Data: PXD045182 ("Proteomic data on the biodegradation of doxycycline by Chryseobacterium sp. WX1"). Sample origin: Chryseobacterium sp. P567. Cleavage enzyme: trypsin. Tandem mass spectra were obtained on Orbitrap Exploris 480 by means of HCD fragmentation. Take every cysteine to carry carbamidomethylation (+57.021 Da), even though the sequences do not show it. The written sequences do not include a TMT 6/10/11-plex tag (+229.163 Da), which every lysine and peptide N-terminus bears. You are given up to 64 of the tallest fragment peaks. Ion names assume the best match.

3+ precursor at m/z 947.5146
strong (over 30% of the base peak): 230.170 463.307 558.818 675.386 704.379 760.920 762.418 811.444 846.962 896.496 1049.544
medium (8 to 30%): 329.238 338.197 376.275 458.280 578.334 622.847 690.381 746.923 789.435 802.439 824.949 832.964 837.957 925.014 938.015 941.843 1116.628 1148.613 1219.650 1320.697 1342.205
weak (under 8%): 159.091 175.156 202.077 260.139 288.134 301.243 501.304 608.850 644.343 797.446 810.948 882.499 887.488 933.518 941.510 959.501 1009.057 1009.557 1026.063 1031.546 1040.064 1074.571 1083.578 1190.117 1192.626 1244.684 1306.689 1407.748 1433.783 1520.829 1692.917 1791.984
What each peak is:
- 376.275: y1
- 463.307: y2
- 578.334: y3
- 675.386: y4
- 338.197: y4^2
- 762.418: y5
- 1049.544: y7
- 1148.613: y8
- 1219.650: y9
- 1320.697: y10
- 1433.783: y11
- 329.238: b1
- 458.280: b2
- 644.343: b4
- 501.304: b5^2
- 1116.628: b6
- 558.818: b6^2
- 1244.684: b7
- 622.847: b7^2
- 1407.748: b8
- 704.379: b8^2
- 1520.829: b9
- 760.920: b9^2
- 811.444: b10^2
- 1692.917: b11
- 846.962: b11^2
- 1791.984: b12
- 896.496: b12^2
- 1040.064: b14^2
- 1083.578: b15^2
- 802.439: b10-H2O^2
- 837.957: b11-H2O^2
- 887.488: b12-H2O^2
- 938.015: b13-H2O^2
- 1074.571: b15-H2O^2
- 301.243: a1
- 941.510: prec-H2O^3
- 941.843: prec-NH3^3
- 260.139: int(TW-CO)
- 288.134: int(TW)
- 159.091: imm(W)
- 230.170: whole tag
Candidates, best first:
* VEGEKDQYLTAVTWSPDSK | confident, 99%
Share of listed intensity explained: 86%; Bonds covered: 16 of 18; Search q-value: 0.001; Order not fixed by the main ion series: G3-E4, T13-W14